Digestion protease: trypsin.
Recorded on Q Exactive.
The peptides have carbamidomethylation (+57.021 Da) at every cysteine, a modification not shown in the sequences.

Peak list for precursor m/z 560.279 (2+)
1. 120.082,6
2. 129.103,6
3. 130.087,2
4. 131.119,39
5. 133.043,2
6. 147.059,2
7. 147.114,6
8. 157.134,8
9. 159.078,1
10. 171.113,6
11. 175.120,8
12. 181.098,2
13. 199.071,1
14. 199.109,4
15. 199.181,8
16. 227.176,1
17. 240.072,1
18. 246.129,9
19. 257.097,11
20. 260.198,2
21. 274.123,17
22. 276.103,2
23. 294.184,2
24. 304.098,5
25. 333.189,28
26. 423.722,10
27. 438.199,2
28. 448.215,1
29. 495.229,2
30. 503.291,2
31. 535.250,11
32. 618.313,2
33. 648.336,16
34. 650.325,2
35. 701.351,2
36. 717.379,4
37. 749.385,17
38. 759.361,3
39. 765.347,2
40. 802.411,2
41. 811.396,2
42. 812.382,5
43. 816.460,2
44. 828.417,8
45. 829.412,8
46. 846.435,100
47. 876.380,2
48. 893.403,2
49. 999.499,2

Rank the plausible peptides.
LCPTLSDGTR - 99%

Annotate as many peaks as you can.
m/z 846.435: y8
m/z 333.189: y3
m/z 274.123: b2
m/z 749.385: y7
m/z 648.336: y6
m/z 535.250: y5
m/z 423.722: y8(2+)
m/z 246.129: a2
m/z 829.412: y8-NH3
m/z 828.417: y8-H2O
m/z 175.120: y1
m/z 171.113: PT-CO internal
m/z 199.109: PT internal
m/z 133.043: imm(C(cam))
m/z 495.229: y9-NH3(2+)
m/z 181.098: PT-H2O internal
m/z 159.078: GT internal
m/z 448.215: y4

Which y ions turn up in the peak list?
y1, y3, y4, y5, y6, y7 and y8.

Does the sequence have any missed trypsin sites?
No missed sites.

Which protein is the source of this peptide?
Tryptophan synthase beta chain 1, chloroplastic (TSB1, P14671), residues 439 to 448 (other genes whose proteins hold it: 1).

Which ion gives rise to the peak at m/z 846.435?
m/z 846.435: y8, the last 8 residues (PTLSDGTR), charge 1+.